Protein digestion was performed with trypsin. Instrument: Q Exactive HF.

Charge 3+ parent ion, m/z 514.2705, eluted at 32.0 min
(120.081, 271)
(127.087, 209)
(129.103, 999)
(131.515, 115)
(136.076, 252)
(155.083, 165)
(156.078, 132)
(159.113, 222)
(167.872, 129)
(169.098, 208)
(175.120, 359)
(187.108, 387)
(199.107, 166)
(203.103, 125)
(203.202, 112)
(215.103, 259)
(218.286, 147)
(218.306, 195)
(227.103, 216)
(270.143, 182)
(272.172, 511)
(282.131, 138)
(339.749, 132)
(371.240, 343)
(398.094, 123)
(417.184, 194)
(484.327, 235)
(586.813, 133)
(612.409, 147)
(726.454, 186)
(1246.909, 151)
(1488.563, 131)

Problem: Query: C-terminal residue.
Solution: Arginine (R)

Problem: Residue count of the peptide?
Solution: It contains 14 residues.

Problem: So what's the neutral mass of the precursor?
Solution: Mass (neutral) 1539.790 Da, computed as (m/z − 1.00728) × 3.

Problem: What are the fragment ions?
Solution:
- y1, 175.120
- y2, 272.172
- y3, 371.240
- y4, 484.327
- y5, 612.409
- y6, 726.454
- y10++, 586.813
- b2, 215.103
- a2, 187.108

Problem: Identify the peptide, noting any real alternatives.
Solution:
* VDGPSTEENKIVPR, 99%

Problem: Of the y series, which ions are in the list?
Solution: y1, y2, y3, y4, y5, y6 and y10.